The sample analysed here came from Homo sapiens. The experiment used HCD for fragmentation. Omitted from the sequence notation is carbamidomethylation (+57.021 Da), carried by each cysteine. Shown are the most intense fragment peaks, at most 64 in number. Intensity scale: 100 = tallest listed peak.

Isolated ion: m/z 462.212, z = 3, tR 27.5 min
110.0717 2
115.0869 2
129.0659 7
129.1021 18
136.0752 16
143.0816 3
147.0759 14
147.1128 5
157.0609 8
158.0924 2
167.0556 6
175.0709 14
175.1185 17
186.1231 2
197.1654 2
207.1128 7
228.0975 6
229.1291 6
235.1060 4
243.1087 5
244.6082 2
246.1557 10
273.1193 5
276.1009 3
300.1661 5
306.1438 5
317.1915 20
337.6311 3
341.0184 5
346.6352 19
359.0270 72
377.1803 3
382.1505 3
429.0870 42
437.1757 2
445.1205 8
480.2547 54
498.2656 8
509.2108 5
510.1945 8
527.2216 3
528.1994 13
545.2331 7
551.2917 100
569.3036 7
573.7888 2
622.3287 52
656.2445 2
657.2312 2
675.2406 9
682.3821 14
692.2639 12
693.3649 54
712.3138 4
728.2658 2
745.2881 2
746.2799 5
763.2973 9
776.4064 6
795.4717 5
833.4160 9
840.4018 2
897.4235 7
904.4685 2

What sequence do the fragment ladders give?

Precursor at m/z 462.212 and 3+, hence neutral mass 1383.614 Da.

y series, reading in from the C-terminus, initial value water plus a proton (19.018):
y1 175.1185: +156.1007 = R
y2 246.1557: +71.0372 = A
y3 317.1915: +71.0358 = A
y4 480.2547: +163.0632 = Y
y5 551.2917: +71.0370 = A
y6 622.3287: +71.0370 = A
y7 693.3649: +71.0362 = A
y8 840.4018: +147.0369 = M(+15.99)
y9 897.4235: +57.0217 = G
The gap from the last y ion to the whole peptide (MH+) is 487.20, which corresponds to a gap, not read here

b series, read from the N-terminus, starting from a proton (1.007):
b2 175.0709: +174.0636 = perhaps S + S
b(n) 545.2331: +370.1622 = a gap, not read here
b(n) 692.2639: +147.0308 = M(+15.99)
b(n) 763.2973: +71.0334 = A

b 175.0709 plus y 897.4235 differs from the neutral mass plus two protons by 313.13 = a gap, not read here

Sequence with mass gaps: [174.0636][313.13]GM[Oxidation]AAAYAAR.

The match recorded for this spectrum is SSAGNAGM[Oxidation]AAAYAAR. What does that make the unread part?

SS weighs 174.064, for the gap of 174.0636.
AGNA weighs 313.139, for the gap of 313.13.
The peptide's calculated mass is 1383.620 Da.

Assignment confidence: 99%
Peak annotations:
mz,ion
115.09,int AA-CO
129.07,int AG
136.08,immonium Y
143.08,int AA
147.08,a2
157.06,b2-H2O
158.09,y1-NH3
175.07,b2
175.12,y1
207.11,int AY-CO
228.10,b3-H2O
229.13,y2-NH3
235.11,int AY
243.11,int AGN
246.16,y2
276.10,int AGM[Oxidation]
300.17,y3-NH3
306.14,int AAY
317.19,y3
377.18,int AAAY
480.25,y4
527.22,b7-H2O
528.20,b7-NH3
545.23,b7
551.29,y5
622.33,y6
675.24,b8-NH3
692.26,b8
693.36,y7
745.29,b9-H2O
746.28,b9-NH3
763.30,b9
776.41,y8-CH4SO
840.40,y8
897.42,y9